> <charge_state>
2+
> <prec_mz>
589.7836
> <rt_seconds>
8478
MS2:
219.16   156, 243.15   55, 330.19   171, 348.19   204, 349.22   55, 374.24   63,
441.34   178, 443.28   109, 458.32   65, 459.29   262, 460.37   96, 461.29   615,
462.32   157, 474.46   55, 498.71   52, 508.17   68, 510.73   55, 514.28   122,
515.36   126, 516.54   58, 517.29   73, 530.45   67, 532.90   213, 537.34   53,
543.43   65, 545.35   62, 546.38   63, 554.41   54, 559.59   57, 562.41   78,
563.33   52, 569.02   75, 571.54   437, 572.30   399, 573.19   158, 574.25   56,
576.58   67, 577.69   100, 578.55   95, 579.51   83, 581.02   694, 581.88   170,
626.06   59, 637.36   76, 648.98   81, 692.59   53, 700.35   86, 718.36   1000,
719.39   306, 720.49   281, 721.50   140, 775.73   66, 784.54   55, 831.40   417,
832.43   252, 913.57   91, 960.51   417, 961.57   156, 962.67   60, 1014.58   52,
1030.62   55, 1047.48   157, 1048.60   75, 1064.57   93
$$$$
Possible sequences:
1) TDLEMQIESL: 0.99
Molecular formula: C49H83N11O20S | Precursor neutral mass: 1177.553 Da | Specificity: one end was not made by the enzyme | Stretches of unproven order: T1-L3, M5-Q6
Fragment ions:
219.16,y2+
348.19,y3+
461.29,y4+
330.19,b3+
459.29,b4+
718.36,b6+
831.40,b7+
960.51,b8+
1047.48,b9+
443.28,y4-H2O+
441.34,b4-H2O+
700.35,b6-H2O+
581.02,precursor-H2O++
460.37,b4+ iso1
462.32,y4+ iso1
719.39,b6+ iso1
961.57,b8+ iso1
1048.60,b9+ iso1

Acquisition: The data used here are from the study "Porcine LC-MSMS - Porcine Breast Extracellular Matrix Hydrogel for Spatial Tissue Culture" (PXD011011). Sample organism: Sus scrofa domesticus. Proteomic characterisation of the extracellular matrix extracted from decellularised porcine breast fatty tissue, used to make hydrogels and porous scaffolds for spatial culture of human breast cells. Decellularisation with detergents (conventional method versus a modified method) was followed by protein extraction with a urea/thiourea gradient and LC-MS/MS identification. Recorded for this sample: material: decellularized breast fatty tissue extracellular matrix. Protease for the digest: trypsin. The instrument was LTQ Orbitrap Elite. Fragment m/z values are accurate only to about 0.5.